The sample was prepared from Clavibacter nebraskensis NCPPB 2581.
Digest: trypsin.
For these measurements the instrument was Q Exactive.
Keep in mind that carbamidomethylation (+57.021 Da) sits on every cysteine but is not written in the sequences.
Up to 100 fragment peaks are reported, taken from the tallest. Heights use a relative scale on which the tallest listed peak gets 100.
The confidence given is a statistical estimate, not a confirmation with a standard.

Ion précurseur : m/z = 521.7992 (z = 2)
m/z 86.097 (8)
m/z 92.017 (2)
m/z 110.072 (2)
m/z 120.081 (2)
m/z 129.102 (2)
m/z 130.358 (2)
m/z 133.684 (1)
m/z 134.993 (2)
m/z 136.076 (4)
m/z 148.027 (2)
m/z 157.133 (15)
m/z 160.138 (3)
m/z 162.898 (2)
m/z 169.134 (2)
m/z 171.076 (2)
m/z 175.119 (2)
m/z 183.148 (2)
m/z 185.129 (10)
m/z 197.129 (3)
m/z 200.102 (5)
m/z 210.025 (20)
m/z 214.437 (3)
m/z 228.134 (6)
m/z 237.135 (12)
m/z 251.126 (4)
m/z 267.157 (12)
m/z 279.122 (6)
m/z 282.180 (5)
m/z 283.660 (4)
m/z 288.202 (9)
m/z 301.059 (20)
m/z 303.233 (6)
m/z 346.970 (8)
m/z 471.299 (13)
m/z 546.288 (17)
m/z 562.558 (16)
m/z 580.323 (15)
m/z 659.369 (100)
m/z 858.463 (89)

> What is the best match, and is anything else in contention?
ALAQLEELR
Probability correct: 98%
Other contenders: none

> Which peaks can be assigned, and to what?
175.119: y1
288.202: y2
546.288: y4
659.369: y5
858.463: y7
185.129: b2
157.133: a2
200.102: internal AQ
86.097: immonium L/I

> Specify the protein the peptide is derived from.
Hypothetical secreted protein (CMN_02126, A0AAI8ZJH5), residues 69 to 77.

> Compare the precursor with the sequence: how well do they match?
From the calculated m/z, 521.7982, an error of +1.9 ppm follows.

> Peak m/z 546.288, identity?
m/z 546.288 = y4; the last 4 residues (EELR), charge 1+.

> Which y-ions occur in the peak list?
y1, y2, y4, y5 and y7.